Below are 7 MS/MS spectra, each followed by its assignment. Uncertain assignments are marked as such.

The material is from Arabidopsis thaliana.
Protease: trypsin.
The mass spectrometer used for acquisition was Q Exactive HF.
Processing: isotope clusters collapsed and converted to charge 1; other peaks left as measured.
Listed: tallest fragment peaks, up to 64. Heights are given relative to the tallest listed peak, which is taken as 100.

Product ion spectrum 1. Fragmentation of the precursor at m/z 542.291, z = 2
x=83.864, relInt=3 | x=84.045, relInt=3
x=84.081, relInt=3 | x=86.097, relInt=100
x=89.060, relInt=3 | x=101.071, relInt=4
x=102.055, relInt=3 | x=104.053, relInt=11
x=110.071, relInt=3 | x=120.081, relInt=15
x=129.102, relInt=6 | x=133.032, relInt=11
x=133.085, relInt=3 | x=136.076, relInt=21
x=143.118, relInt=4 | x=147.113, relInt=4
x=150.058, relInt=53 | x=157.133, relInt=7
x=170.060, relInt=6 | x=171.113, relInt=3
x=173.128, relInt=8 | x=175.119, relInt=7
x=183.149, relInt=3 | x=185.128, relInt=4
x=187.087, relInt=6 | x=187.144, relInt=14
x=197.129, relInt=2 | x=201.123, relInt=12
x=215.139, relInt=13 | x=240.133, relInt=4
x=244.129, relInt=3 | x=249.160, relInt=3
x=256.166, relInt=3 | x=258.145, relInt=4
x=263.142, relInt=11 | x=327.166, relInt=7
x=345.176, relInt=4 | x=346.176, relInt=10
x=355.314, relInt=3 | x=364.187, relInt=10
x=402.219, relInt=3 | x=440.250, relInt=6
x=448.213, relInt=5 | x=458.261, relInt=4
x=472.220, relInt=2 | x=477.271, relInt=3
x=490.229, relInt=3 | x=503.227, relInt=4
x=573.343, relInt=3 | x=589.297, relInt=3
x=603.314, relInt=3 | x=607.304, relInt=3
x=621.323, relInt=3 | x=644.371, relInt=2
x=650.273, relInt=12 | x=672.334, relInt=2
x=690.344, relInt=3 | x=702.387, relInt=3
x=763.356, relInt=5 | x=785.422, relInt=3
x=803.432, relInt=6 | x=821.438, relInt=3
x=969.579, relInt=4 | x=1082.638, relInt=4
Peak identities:
- y1 +M, 150.058
- y2 +I, 263.142
- b2 +LS, 201.123
- b3 +Y, 364.187
- b4 +L, 477.271
- b6 +SG, 621.323
- b8 +VT, 821.438
- y6-H2O, 589.297
- b3-H2O, 346.176
- b6-H2O, 603.314
- b7-H2O, 702.387
- b8-H2O, 803.432
- a2, 173.128
- int(TI-CO), 187.144
- int(TI-H2O), 197.129
- int(TI), 215.139
- int(LSG-H2O), 240.133
- int(SGV), 244.129
- int(LSG), 258.145
- int(SGVT), 345.176
- Imm-L/I, 86.097
- Imm-M, 104.053
- Imm-Y, 136.076
Top hit: LSYLSGVTIM [99%]

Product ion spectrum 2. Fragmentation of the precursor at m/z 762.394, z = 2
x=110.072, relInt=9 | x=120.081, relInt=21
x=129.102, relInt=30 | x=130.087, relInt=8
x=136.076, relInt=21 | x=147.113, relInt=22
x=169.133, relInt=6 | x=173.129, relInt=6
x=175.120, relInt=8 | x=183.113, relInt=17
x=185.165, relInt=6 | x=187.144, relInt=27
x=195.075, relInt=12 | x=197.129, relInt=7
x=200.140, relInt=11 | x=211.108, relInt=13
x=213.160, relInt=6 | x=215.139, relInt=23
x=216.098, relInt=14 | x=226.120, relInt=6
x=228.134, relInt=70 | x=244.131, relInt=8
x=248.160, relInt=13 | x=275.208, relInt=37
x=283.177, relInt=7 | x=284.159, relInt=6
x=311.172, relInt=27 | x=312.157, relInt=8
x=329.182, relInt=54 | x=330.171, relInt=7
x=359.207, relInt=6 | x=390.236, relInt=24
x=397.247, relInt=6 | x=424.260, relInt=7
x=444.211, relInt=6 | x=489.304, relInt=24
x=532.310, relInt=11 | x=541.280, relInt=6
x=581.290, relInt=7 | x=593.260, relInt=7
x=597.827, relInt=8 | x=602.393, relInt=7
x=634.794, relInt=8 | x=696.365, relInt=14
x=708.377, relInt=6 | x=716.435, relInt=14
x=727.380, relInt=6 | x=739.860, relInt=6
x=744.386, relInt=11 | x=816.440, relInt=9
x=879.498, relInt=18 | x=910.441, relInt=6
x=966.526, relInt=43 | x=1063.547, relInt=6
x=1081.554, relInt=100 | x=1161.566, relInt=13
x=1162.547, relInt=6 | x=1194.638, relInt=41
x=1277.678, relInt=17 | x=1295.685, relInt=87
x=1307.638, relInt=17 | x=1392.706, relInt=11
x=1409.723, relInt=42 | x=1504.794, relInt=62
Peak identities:
- y1 +K, 147.113
- y2 +T, 248.160
- y5 +GNI, 532.310
- y7 +FH, 816.440
- y11, 1307.638
- b2 +LT, 215.139
- y1-H2O, 129.102
- y1-NH3, 130.087
- b2-H2O, 197.129
- a2, 187.144
- Imm-H, 110.072
- Imm-F, 120.081
Top hit: LTFSQEFHGNITK isolated at M+2 [70%]; or another sequence or form [30%]

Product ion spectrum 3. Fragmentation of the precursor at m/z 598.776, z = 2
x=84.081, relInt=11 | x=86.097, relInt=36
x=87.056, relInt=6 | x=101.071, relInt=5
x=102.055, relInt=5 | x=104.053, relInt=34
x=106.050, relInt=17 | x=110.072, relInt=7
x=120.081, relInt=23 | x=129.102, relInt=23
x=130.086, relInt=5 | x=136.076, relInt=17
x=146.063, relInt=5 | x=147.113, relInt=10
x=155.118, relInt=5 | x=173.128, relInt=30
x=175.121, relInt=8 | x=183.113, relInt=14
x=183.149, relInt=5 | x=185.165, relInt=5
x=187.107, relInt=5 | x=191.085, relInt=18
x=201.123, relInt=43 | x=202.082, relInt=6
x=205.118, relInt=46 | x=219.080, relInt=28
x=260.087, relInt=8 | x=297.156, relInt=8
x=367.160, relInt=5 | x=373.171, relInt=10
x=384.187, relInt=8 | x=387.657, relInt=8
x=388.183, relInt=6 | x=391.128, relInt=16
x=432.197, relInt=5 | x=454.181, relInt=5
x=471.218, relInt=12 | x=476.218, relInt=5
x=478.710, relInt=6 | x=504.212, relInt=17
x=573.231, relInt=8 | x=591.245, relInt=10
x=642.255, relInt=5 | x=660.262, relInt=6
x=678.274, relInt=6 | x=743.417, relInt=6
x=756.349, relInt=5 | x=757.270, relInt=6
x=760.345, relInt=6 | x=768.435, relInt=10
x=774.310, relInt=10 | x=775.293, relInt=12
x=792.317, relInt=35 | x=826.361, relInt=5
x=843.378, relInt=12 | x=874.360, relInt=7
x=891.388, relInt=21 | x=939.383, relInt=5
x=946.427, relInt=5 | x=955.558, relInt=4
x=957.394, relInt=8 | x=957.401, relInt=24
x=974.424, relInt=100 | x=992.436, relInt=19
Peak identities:
- y1 +S, 106.050
- y2 +V, 205.118
- b2 +MS, 219.080
- b4 +GD, 391.128
- b5 +L, 504.212
- b6 +S, 591.245
- b7 +S, 678.274
- b8 +N, 792.317
- b9 +V, 891.388
- b10 +T, 992.436
- y2-H2O, 187.107
- b6-H2O, 573.231
- b7-H2O, 660.262
- b8-H2O, 774.310
- b8-NH3, 775.293
- b9-NH3, 874.360
- b10-H2O, 974.424
- a2, 191.085
- a5, 476.218
- int(LS-CO), 173.128
- int(LS-H2O), 183.113
- int(LS), 201.123
- int(SN), 202.082
- int(SGD), 260.087
- int(SGDL), 373.171
- int(SSNV), 388.183
- Imm-L/I, 86.097
- Imm-N, 87.056
- Imm-M, 104.053
Top hit: MSGDLSSNVTVS [99%]

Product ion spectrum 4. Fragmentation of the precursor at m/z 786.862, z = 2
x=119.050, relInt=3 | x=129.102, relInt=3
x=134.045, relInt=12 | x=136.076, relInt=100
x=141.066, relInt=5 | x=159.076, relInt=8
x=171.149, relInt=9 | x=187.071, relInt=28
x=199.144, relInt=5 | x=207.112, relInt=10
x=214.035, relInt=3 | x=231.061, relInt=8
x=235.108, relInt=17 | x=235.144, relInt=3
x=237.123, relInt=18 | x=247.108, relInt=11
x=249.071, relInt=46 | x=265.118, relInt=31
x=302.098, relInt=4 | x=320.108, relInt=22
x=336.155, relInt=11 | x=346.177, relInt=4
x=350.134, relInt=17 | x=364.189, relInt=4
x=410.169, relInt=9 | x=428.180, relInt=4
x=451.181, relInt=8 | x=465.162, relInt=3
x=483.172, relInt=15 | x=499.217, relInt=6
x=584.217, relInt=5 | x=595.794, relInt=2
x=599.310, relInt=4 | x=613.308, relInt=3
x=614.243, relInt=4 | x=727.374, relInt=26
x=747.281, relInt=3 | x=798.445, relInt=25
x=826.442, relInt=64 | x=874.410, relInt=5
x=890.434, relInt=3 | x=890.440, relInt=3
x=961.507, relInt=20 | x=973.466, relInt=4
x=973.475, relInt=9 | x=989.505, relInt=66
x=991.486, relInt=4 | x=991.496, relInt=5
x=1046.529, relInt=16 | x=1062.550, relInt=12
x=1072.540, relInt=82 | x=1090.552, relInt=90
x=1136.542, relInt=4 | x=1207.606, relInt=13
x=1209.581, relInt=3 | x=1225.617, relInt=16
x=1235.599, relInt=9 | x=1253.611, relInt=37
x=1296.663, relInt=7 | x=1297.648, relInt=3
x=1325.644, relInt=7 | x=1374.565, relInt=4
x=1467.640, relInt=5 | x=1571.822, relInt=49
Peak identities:
- y1 +D, 134.045
- y2 +D, 249.071
- y3 +A, 320.108
- y4 +Y, 483.172
- y5 +T, 584.217
- y6 +Y, 747.281
- b2 +VV, 199.144
- b5 +DRE, 599.310
- b6 +Q, 727.374
- b6++, 364.189
- b7 +V, 826.442
- b8 +Y, 989.505
- b9 +T, 1090.552
- b10 +Y, 1253.611
- y2-H2O, 231.061
- y3-H2O, 302.098
- y4-H2O, 465.162
- b9-H2O, 1072.540
- b10-H2O, 1235.599
- a2, 171.149
- a7, 798.445
- a8, 961.507
- a9, 1062.550
- a10, 1225.617
- int(AD-CO), 159.076
- int(AD), 187.071
- int(YA-CO), 207.112
- int(YA), 235.108
- int(YT-CO), 237.123
- int(YT-H2O), 247.108
- int(YT), 265.118
- int(TYA), 336.155
- int(YAD), 350.134
- int(YTY-H2O), 410.169
- int(YTY), 428.180
- int(TYAD), 451.181
- int(YTYA), 499.217
- Imm-Y, 136.076
Top hit: VVDREQVYTYADD [99%]

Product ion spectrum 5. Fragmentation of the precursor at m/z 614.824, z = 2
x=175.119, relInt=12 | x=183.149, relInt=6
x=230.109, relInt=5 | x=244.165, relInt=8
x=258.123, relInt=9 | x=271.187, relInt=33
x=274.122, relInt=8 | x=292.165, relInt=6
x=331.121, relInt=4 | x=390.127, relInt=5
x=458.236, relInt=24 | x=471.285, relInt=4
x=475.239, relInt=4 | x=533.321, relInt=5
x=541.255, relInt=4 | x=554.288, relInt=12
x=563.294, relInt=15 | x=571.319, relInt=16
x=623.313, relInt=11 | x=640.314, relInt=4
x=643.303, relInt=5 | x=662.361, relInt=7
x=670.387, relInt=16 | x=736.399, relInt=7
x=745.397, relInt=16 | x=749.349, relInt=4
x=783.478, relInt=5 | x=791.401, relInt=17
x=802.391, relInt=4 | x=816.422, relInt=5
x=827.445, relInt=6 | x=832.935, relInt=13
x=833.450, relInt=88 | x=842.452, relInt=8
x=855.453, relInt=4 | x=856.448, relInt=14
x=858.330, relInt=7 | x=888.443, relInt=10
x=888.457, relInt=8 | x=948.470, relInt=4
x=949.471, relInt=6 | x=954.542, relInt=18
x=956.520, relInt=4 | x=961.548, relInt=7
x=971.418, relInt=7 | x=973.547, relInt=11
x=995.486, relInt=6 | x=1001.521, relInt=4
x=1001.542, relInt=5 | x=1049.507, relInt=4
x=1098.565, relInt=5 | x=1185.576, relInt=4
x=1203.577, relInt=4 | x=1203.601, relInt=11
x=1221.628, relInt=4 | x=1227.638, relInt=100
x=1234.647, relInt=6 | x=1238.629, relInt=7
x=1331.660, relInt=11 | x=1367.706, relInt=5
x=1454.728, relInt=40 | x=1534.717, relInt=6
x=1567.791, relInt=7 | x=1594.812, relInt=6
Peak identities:
- y1 +R, 175.119
- y4 +PAD, 458.236
- y5 +I, 571.319
- y6 +V, 670.387
- y7 +L, 783.478
- y9 +GN, 954.542
- b2 +LC[Carbamidomethyl], 274.122
- y5-NH3, 554.288
- b6-NH3, 640.314
Top hit: LC[Carbamidomethyl]GNLVIPADR isolated at M+1 [85%]; or LC[Carbamidomethyl]GN[Deamidated]LVIPADR [10%]

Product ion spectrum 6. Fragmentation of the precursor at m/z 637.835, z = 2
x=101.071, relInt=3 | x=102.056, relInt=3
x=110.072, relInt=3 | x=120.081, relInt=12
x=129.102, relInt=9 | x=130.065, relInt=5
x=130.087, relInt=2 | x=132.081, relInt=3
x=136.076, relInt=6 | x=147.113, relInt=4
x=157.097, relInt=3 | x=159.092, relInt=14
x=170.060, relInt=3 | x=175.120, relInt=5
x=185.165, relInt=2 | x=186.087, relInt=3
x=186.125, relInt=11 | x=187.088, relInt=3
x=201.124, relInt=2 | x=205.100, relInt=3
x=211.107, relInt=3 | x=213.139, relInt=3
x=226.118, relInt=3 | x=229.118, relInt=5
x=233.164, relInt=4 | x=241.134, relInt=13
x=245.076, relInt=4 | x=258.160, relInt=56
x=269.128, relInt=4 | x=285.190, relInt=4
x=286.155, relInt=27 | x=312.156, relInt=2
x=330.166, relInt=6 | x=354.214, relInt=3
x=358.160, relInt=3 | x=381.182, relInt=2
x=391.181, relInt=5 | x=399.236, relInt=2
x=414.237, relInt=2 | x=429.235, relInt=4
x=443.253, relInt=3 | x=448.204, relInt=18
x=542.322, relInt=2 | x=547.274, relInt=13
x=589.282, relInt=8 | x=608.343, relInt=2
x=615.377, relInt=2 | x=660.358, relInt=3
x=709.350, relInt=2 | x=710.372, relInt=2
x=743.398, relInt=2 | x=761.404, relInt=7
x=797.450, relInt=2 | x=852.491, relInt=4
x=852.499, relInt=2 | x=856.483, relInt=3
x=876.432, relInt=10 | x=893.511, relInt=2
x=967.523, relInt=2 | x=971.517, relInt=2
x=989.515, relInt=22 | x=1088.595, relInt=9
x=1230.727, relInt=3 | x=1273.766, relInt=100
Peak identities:
- y3 +KED, 391.181
- y4 +G, 448.204
- y5 +V, 547.274
- y6 +I, 660.358
- y7 +T, 761.404
- y8 +D, 876.432
- y9 +I, 989.515
- y10 +V, 1088.595
- b2 +WV, 286.155
- b3 +I, 399.236
- y2-H2O, 245.076
- y7-H2O, 743.398
- a2, 258.160
- int(VG-CO), 129.102
- int(VG), 157.097
- int(GK), 186.125
- int(ID-CO), 201.124
- int(ID), 229.118
- int(VGK), 285.190
- int(IDT-H2O), 312.156
- int(IDT), 330.166
- int(VGKE), 414.237
- int(VIDT), 429.235
- int(IDTI), 443.253
- Imm-E, 102.056
- Imm-W, 159.092
Top hit: WVIDTIVGKED [99%]

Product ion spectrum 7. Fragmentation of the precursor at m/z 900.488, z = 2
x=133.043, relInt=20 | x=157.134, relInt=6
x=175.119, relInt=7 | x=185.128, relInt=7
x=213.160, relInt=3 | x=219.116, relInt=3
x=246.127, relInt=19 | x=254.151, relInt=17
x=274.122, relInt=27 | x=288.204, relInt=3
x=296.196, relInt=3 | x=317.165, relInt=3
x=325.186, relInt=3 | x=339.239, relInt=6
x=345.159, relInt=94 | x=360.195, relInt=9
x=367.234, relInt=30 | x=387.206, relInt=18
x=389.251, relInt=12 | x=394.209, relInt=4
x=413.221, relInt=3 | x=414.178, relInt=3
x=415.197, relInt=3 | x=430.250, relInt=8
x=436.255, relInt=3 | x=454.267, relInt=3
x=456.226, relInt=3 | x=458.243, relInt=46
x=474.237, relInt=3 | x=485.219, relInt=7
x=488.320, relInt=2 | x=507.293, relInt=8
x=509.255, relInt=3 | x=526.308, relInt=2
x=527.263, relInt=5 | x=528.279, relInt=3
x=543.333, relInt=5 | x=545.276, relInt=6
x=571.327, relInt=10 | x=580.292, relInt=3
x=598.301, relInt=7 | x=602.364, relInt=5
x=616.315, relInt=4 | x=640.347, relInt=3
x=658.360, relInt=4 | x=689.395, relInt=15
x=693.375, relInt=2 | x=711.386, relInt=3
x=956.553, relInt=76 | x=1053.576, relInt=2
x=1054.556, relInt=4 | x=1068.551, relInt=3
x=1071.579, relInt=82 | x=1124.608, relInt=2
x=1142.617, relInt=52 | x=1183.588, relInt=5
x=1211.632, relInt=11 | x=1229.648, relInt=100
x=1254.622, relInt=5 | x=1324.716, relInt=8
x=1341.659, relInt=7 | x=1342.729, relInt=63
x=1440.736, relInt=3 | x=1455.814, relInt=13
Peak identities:
- y1 +R, 175.119
- y2 +L, 288.204
- y3 +T, 389.251
- y4 +V, 488.320
- y5 +N, 602.364
- y6 +S, 689.395
- y9 +GPI, 956.553
- y10 +N[Deamidated], 1071.579
- y11 +A, 1142.617
- y12 +S, 1229.648
- y13 +L, 1342.729
- y14 +I, 1455.814
- b2 +AI, 185.128
- b3 +C[Carbamidomethyl], 345.159
- b4 +I, 458.243
- b5 +L, 571.327
- b6 +S, 658.360
- y10-H2O, 1053.576
- y10-NH3, 1054.556
- y11-H2O, 1124.608
- y12-H2O, 1211.632
- y13-H2O, 1324.716
- b6-H2O, 640.347
- b7-H2O, 711.386
- a2, 157.134
- a3, 317.165
- a4, 430.250
- a5, 543.333
- int(IC[Carbamidomethyl]-CO), 246.127
- int(IC[Carbamidomethyl]), 274.122
- int(IC[Carbamidomethyl]I), 387.206
- int(C[Carbamidomethyl]ILS), 474.237
- Imm-C(cam), 133.043
Top hit: AIC[Carbamidomethyl]ILSAN[Deamidated]GPISNVTLR [99%]